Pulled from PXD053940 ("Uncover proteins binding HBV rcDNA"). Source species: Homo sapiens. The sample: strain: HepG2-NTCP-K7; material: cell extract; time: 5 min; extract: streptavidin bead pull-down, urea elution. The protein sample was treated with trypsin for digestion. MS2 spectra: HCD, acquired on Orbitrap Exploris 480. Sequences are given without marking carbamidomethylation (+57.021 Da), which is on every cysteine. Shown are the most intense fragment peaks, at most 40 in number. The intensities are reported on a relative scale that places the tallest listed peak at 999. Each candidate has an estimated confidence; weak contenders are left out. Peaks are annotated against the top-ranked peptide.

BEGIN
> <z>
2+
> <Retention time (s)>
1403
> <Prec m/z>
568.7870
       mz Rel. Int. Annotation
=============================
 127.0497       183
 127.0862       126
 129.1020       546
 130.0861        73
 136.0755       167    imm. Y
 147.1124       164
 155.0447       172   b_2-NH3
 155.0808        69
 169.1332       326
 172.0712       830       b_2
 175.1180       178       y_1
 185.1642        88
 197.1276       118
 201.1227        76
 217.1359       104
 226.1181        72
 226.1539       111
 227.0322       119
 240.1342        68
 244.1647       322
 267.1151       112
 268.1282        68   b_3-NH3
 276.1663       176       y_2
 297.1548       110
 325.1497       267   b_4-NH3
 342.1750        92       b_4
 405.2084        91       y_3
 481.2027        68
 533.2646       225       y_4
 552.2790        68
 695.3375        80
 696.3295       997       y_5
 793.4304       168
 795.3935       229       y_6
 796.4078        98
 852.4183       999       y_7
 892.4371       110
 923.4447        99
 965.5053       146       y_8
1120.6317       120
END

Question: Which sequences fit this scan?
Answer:
- GNLGVYQETR: 0.99

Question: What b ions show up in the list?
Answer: b2 and b4.

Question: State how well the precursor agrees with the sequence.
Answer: Theoretical m/z = 568.7884, thus error = -2.4 ppm.

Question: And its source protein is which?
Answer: CD2 antigen cytoplasmic tail-binding protein 2 (CD2BP2, O95400), residues 213 to 222.